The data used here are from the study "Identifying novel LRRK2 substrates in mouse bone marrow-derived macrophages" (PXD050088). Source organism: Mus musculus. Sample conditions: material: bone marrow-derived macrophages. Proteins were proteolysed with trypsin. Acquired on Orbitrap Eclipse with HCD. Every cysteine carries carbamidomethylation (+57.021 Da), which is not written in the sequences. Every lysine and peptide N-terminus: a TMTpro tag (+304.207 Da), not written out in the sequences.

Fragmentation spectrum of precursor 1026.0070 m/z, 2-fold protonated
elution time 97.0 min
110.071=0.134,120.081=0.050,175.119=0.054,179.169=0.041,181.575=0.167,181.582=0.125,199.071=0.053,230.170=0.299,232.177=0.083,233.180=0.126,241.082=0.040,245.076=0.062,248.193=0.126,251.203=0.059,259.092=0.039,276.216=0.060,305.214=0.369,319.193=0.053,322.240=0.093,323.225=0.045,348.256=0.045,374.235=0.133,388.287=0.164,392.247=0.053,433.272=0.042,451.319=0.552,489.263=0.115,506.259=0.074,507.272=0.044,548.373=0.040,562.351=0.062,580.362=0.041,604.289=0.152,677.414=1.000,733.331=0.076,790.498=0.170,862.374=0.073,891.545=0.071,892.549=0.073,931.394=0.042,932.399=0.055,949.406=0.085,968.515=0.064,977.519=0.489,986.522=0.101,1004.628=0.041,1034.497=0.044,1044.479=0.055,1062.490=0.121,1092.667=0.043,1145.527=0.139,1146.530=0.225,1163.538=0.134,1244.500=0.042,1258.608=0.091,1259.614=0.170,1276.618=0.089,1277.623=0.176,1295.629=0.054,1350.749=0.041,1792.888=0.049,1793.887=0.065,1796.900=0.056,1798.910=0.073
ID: S(+79.97)DDEESLTLPEK
Probability correct: 95%
Next best: none found
Calculated monoisotopic mass: 2050.0004 Da; Mass error: -0.5 ppm; Protein match: Nuclear factor NF-kappa-B p105 subunit (Nfkb1, P25799); Order not fixed by the main ion series: S1-S6
Matched peaks: y1 (451.319), y2 (580.362), y3 (677.414), y4 (790.498), y5 (891.545), y6 (1004.628), y2-H2O (562.351), b2-H3PO4 (489.263), b3-H3PO4 (604.289), b4-H3PO4 (733.331), b5-H3PO4 (862.374), b6-H3PO4 (949.406), b7-H3PO4 (1062.490), b8-H3PO4 (1163.538), b9-H3PO4 (1276.618), tag ion (305.214), y5 isotope (892.549)